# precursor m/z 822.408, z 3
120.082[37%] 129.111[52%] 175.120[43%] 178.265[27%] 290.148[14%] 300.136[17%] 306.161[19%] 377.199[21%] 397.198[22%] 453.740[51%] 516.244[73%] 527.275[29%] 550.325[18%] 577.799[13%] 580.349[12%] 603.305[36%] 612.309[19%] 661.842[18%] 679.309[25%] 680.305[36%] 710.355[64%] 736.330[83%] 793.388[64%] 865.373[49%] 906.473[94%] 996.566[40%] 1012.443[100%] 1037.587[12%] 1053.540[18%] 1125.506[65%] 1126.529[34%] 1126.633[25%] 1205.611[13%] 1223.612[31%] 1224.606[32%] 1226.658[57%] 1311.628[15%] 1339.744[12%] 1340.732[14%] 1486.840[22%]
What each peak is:
m/z 175.12: y(1)+
m/z 290.15: y(2)+
m/z 516.24: y(4)+
m/z 679.31: y(5)+
m/z 736.33: y(6)+
m/z 865.37: y(7)+
m/z 1012.44: y(8)+
m/z 1224.61: y(10)+
m/z 1311.63: y(11)+
m/z 680.31: b(7)+
m/z 793.39: b(8)+
m/z 397.20: b(8)++
m/z 906.47: b(9)+
m/z 453.74: b(9)++
m/z 1053.54: b(10)+
m/z 527.28: b(10)++
m/z 577.80: b(11)++
m/z 1223.61: b(12)-H2O+
m/z 612.31: b(12)-H2O++
m/z 661.84: b(13)-H2O++
m/z 120.08: imm. F
Best candidate: HSAAPTDLIFTSVLFEGYPEDR
Chance of being right: 0.99
PTMs: none
Molecular formula: C112H165N27O36
Share of listed intensity explained: 61%
Bond coverage: 13 of 21
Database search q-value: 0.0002
Species: Rhizobium etli
Precursor neutral mass: 2464.202 Da
Residues whose order the peaks leave open: H1-D7, V13-L14, P19-E20

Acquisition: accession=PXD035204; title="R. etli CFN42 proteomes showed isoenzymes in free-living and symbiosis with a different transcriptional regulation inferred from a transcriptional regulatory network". Source organism: Rhizobium etli CFN 42. Sample details: strain: CFN42; material: bacteroids from root nodules; setting: symbiosis with Phaseolus vulgaris; time: 18 days post-inoculation. The enzyme used for digestion was trypsin. Instrument = LTQ; fragmentation = HCD.